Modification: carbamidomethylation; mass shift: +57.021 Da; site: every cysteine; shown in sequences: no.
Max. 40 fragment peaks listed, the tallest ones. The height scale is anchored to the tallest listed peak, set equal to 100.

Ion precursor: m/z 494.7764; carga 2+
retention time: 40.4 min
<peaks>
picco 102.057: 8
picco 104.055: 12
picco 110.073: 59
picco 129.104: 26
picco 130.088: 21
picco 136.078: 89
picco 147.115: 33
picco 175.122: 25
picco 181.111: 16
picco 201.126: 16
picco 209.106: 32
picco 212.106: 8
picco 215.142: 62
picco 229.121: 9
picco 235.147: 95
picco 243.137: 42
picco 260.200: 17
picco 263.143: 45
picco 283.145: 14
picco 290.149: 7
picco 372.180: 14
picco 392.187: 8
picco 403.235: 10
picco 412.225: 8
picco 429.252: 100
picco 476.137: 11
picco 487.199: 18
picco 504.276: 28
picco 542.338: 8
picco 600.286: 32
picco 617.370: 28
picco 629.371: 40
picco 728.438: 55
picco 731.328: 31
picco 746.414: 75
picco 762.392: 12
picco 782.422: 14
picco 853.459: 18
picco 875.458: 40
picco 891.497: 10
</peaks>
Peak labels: y1 +R 175.122, y2 +D 290.149, y3 +I 403.235, y5 +LT 617.370, y6 +E 746.414, y7 +E 875.458, b2 +IE 243.137, b3 +E 372.180, a2 215.142, imm. E 102.057
Shortlist: {"IEELTIDR": 0.99}
Formula: C42H73N11O16 | Calculated monoisotopic mass: 987.5237 Da | Share of listed intensity explained: 26% | Bonds covered: 6 of 7 | Order not shown by the fragments: L4-T5
Likely interfering peptide: HAYDLMLK/2 at m/z 495.77, with y1 147.115, b2 209.106, y2 260.200, b4 487.199, b5 600.286, b6 731.328, y6 782.422, y7 853.459

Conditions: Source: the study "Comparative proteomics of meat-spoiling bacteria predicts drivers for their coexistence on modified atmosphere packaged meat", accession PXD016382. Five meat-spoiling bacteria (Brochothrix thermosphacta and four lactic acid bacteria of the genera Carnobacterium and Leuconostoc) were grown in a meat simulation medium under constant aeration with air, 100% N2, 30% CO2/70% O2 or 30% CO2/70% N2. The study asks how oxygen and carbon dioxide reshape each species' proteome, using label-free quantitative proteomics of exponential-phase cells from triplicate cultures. The sample: material: bacterial cells; medium: meat simulation medium; time: exponential growth phase. enzyme=trypsin. Run on Q Exactive HF-X, fragmented with HCD.